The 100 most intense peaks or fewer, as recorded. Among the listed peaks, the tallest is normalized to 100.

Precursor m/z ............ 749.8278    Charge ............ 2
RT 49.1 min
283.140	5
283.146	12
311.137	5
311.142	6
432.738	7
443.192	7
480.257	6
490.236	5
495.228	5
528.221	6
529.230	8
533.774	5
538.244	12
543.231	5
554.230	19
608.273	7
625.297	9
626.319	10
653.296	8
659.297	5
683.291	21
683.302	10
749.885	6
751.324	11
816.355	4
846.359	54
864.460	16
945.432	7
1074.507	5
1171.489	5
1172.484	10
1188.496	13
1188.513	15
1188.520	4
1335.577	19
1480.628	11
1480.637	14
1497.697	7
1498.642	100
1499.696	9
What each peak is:
  1498.642 prec
  846.359 y(7)
  683.291 y(6)
  554.230 b(4)
  1335.577 y(11)
  1188.513 y(10)
  283.146 a(2)
  625.297 a(5)
  653.296 b(5)
  945.432 y(8)
  659.297 y(11)-H2O^2+
  1171.489 y(10)-NH3
  311.137 b(2)
  816.355 b(6)
Best candidate: YFDQVYSTHMAH
Certainty: 90%
Modified residues: none
Molecular formula: C68H91N17O20S
Mass error: +4.2 ppm
Intensity explained: 57%
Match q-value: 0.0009
Precursor neutral mass: 1497.641 Da

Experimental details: The peptides result from digestion with trypsin. Spectra were acquired on timsTOF HT.